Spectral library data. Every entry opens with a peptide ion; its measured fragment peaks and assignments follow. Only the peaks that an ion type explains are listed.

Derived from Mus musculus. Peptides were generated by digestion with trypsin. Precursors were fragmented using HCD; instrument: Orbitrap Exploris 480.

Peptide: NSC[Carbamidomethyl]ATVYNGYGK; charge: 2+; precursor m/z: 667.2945
mass_to_charge: 129.1019; ab: 100; label: y1-H2O
mass_to_charge: 130.0862; ab: 20; label: y1-NH3
mass_to_charge: 133.0428; ab: 62; label: imm(C(cam))
mass_to_charge: 136.0751; ab: 43; label: imm(Y)
mass_to_charge: 147.1125; ab: 41; label: y1
mass_to_charge: 174.0867; ab: 40; label: a2
mass_to_charge: 186.1234; ab: 13; label: y2-H2O
mass_to_charge: 202.0819; ab: 37; label: b2
mass_to_charge: 204.1336; ab: 37; label: y2
mass_to_charge: 278.1116; ab: 13; label: internal GYG
mass_to_charge: 315.1115; ab: 11; label: internal C[Carbamidomethyl]AT-H2O
mass_to_charge: 333.1216; ab: 10; label: internal C[Carbamidomethyl]AT
mass_to_charge: 335.1338; ab: 16; label: internal YNG
mass_to_charge: 344.1004; ab: 20; label: b3-H2O
mass_to_charge: 345.0838; ab: 10; label: b3-NH3
mass_to_charge: 362.1112; ab: 31; label: b3
mass_to_charge: 367.1962; ab: 16; label: y3
mass_to_charge: 424.2187; ab: 36; label: y4
mass_to_charge: 521.2316; ab: 14; label: y5-NH3
mass_to_charge: 538.2619; ab: 42; label: y5
mass_to_charge: 633.2729; ab: 13; label: b6
mass_to_charge: 684.3008; ab: 14; label: y6-NH3
mass_to_charge: 701.3254; ab: 97; label: y6
mass_to_charge: 800.3923; ab: 43; label: y7
mass_to_charge: 901.4355; ab: 62; label: y8
mass_to_charge: 954.4651; ab: 10; label: y9-H2O
mass_to_charge: 972.4758; ab: 46; label: y9
mass_to_charge: 1132.4996; ab: 15; label: y10
Est. probability: 99%

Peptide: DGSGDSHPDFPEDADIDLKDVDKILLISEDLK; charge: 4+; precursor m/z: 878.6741
mass_to_charge: 110.0712; ab: 33; label: imm(H)
mass_to_charge: 120.0806; ab: 49; label: imm(F)
mass_to_charge: 129.1020; ab: 100; label: y1-H2O
mass_to_charge: 130.0860; ab: 19; label: y1-NH3
mass_to_charge: 145.0607; ab: 20; label: a2
mass_to_charge: 147.1127; ab: 38; label: y1
mass_to_charge: 173.0556; ab: 24; label: b2
mass_to_charge: 199.1079; ab: 9; label: internal PE-CO
mass_to_charge: 199.1802; ab: 28; label: internal IL-CO
mass_to_charge: 201.1234; ab: 21; label: internal IS
mass_to_charge: 213.0870; ab: 18; label: internal PD
mass_to_charge: 225.0985; ab: 11; label: internal SH
mass_to_charge: 227.1020; ab: 15; label: internal PE
mass_to_charge: 227.1754; ab: 20; label: internal IL
mass_to_charge: 229.1168; ab: 11; label: internal DI
mass_to_charge: 242.1853; ab: 11; label: y2-H2O
mass_to_charge: 244.1287; ab: 11; label: internal KD
mass_to_charge: 260.0863; ab: 13; label: b3
mass_to_charge: 260.1964; ab: 63; label: y2
mass_to_charge: 302.0974; ab: 8; label: internal DAD
mass_to_charge: 332.1079; ab: 19; label: internal SED
mass_to_charge: 342.1298; ab: 30; label: internal PED
mass_to_charge: 344.1440; ab: 11; label: internal DID
mass_to_charge: 360.1542; ab: 11; label: internal PDF
mass_to_charge: 375.2246; ab: 18; label: y3
mass_to_charge: 445.1921; ab: 18; label: internal ISED
mass_to_charge: 504.2636; ab: 11; label: y4
mass_to_charge: 528.1899; ab: 22; label: internal PEDAD
mass_to_charge: 591.2981; ab: 75; label: y5
mass_to_charge: 628.2296; ab: 27; label: a7
mass_to_charge: 638.2122; ab: 18; label: b7-H2O
mass_to_charge: 656.2256; ab: 52; label: b7
mass_to_charge: 678.7479; ab: 10; label: b13++
mass_to_charge: 704.3821; ab: 81; label: y6
mass_to_charge: 771.7795; ab: 10; label: b15++
mass_to_charge: 814.9787; ab: 10; label: y14++
mass_to_charge: 817.4673; ab: 88; label: y7
mass_to_charge: 861.4009; ab: 16; label: b24+++
mass_to_charge: 868.3029; ab: 30; label: b9
mass_to_charge: 871.5237; ab: 13; label: y15++
mass_to_charge: 929.0325; ab: 17; label: y16++
mass_to_charge: 930.5502; ab: 87; label: y8
mass_to_charge: 985.5667; ab: 17; label: y17++
mass_to_charge: 997.3486; ab: 16; label: b10-H2O
mass_to_charge: 1015.3729; ab: 84; label: b10
mass_to_charge: 1043.0953; ab: 13; label: y18++
mass_to_charge: 1043.6200; ab: 31; label: y9
mass_to_charge: 1063.9398; ab: 11; label: b20++
mass_to_charge: 1113.4818; ab: 12; label: b21++
mass_to_charge: 1136.1245; ab: 15; label: y20++
mass_to_charge: 1170.9900; ab: 14; label: b22++
mass_to_charge: 1200.6241; ab: 12; label: y21++
mass_to_charge: 1235.0183; ab: 8; label: b23++
mass_to_charge: 1249.1610; ab: 13; label: y22++
mass_to_charge: 1286.7537; ab: 8; label: y11
mass_to_charge: 1356.4946; ab: 13; label: b13
mass_to_charge: 1500.8522; ab: 11; label: y13
mass_to_charge: 1542.5580; ab: 19; label: b15
Est. probability: 99%

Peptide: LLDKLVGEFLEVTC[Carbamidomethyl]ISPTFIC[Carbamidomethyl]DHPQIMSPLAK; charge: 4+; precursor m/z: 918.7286
mass_to_charge: 120.0805; ab: 39; label: imm(F)
mass_to_charge: 129.1019; ab: 27; label: y1-H2O
mass_to_charge: 130.0862; ab: 8; label: y1-NH3
mass_to_charge: 133.0428; ab: 16; label: imm(C(cam))
mass_to_charge: 147.1123; ab: 19; label: y1
mass_to_charge: 171.1131; ab: 7; label: internal PT-CO
mass_to_charge: 199.1075; ab: 9; label: internal PT
mass_to_charge: 199.1800; ab: 16; label: a2
mass_to_charge: 201.1233; ab: 17; label: y2-NH3
mass_to_charge: 218.1498; ab: 26; label: y2
mass_to_charge: 226.1179; ab: 8; label: internal PQ
mass_to_charge: 227.1758; ab: 10; label: b2
mass_to_charge: 233.1642; ab: 9; label: internal FL-CO
mass_to_charge: 243.1336; ab: 12; label: internal LE
mass_to_charge: 246.1265; ab: 23; label: internal C[Carbamidomethyl]I-CO
mass_to_charge: 261.1605; ab: 10; label: internal FL
mass_to_charge: 262.0851; ab: 26; label: internal TC[Carbamidomethyl]
mass_to_charge: 274.1220; ab: 12; label: internal C[Carbamidomethyl]I
mass_to_charge: 282.1809; ab: 6; label: internal PLA
mass_to_charge: 286.1405; ab: 7; label: internal VGE
mass_to_charge: 328.1648; ab: 7; label: internal PTF-H2O
mass_to_charge: 334.1413; ab: 7; label: internal GEF
mass_to_charge: 342.2022; ab: 9; label: b3
mass_to_charge: 343.1431; ab: 8; label: internal VTC[Carbamidomethyl]-H2O
mass_to_charge: 346.1748; ab: 8; label: internal PTF
mass_to_charge: 361.1520; ab: 16; label: internal VTC[Carbamidomethyl]
mass_to_charge: 375.1703; ab: 8; label: internal TC[Carbamidomethyl]I
mass_to_charge: 390.2031; ab: 7; label: internal EFL
mass_to_charge: 428.2865; ab: 39; label: y4
mass_to_charge: 433.2064; ab: 12; label: internal VGEF
mass_to_charge: 447.2255; ab: 7; label: internal GEFL
mass_to_charge: 462.2035; ab: 9; label: internal TC[Carbamidomethyl]IS
mass_to_charge: 470.2965; ab: 10; label: b4
mass_to_charge: 508.2940; ab: 8; label: b9++
mass_to_charge: 515.3196; ab: 24; label: y5
mass_to_charge: 564.8375; ab: 9; label: b10++
mass_to_charge: 583.3826; ab: 19; label: b5
mass_to_charge: 618.9798; ab: 6; label: y16+++
mass_to_charge: 629.3594; ab: 19; label: b11++
mass_to_charge: 646.3613; ab: 15; label: y6
mass_to_charge: 682.4500; ab: 29; label: b6
mass_to_charge: 729.4130; ab: 8; label: b13++
mass_to_charge: 739.4723; ab: 6; label: b7
mass_to_charge: 755.3815; ab: 13; label: y13++
mass_to_charge: 828.9122; ab: 24; label: y14++
mass_to_charge: 868.5125; ab: 29; label: b8
mass_to_charge: 879.4385; ab: 21; label: y15++
mass_to_charge: 927.9643; ab: 100; label: y16++
mass_to_charge: 962.4803; ab: 8; label: y17-H2O++
mass_to_charge: 971.4815; ab: 89; label: y17++
mass_to_charge: 984.5536; ab: 57; label: y9
mass_to_charge: 1015.5823; ab: 47; label: b9
mass_to_charge: 1028.0237; ab: 28; label: y18++
mass_to_charge: 1108.0422; ab: 15; label: y19++
mass_to_charge: 1121.6089; ab: 18; label: y10
mass_to_charge: 1128.6758; ab: 17; label: b10
mass_to_charge: 1158.5653; ab: 19; label: y20++
mass_to_charge: 1236.6339; ab: 7; label: y11
mass_to_charge: 1257.7074; ab: 41; label: b11
mass_to_charge: 1356.7837; ab: 9; label: b12
mass_to_charge: 1396.6678; ab: 25; label: y12
mass_to_charge: 1509.7528; ab: 13; label: y13
Est. probability: 99%